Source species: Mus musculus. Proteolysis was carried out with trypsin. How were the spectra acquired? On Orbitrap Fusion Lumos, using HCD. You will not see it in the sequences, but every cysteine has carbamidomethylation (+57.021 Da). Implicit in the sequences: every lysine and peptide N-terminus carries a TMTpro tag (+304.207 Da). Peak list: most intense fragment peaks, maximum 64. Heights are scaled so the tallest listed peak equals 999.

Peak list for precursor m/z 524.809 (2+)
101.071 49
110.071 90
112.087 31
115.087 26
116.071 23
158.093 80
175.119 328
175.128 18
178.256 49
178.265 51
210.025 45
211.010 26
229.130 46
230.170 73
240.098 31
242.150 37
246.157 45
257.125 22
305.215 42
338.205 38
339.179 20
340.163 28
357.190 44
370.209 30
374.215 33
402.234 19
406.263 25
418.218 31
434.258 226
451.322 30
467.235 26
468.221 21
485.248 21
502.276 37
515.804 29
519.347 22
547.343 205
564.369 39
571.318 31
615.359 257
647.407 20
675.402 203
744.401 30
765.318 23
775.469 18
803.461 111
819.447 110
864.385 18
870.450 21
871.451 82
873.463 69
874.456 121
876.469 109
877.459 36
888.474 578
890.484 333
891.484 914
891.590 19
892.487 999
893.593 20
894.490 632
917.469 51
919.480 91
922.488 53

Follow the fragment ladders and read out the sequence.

The precursor at m/z 524.809 with charge 2+ has a neutral mass of 1047.603 Da.

y series (read from the C-terminus; start 19.018, water plus a proton):
y1 175.119: +156.101 = R
y2 246.157: +71.038 = A
y ion 374.215: +128.058 = a gap consistent with Q, or A + G
y ion 502.276: +128.061 = Q
y ion 615.359: +113.083 = L/I
What is left from the last y ion to MH+: 433.25 = E with the terminal +304.21

b ions, from the N-terminus, starting at a proton (1.007):
b1 434.258: +433.251 = E with the terminal +304.21
b2 547.343: +113.085 = L/I
b3 675.402: +128.059 = Q
b ion 803.461: +128.059 = a gap consistent with Q, or A + G
Going from the last b ion to the whole peptide (MH+ minus water): 227.14 = a gap consistent with A + R, or L/I + N, or Q + V

So far the sequence reads ELQ{128.059}AR, with masses in place of the unread parts. Any L could be I.

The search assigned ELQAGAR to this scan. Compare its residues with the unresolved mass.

The gap of 128.059 is AG, calculated 128.059.
The peptide's calculated mass is 1047.600 Da.

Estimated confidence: fairly confident
Annotation: 101.071 imm Q; 112.087 imm R-NH3; 158.093 y1-NH3+; 175.119 y1+; 229.130 y2-NH3+; 246.157 y2+; 257.125 internal QAG; 305.215 tag ion; 357.190 y4-NH3+; 370.209 internal LQAG; 374.215 y4+; 406.263 a1+; 434.258 b1+; 485.248 y5-NH3+; 502.276 y5+; 515.804 prec-H2O++; 519.347 a2+; 547.343 b2+; 615.359 y6+; 647.407 a3+; 675.402 b3+; 775.469 a5+; 803.461 b5+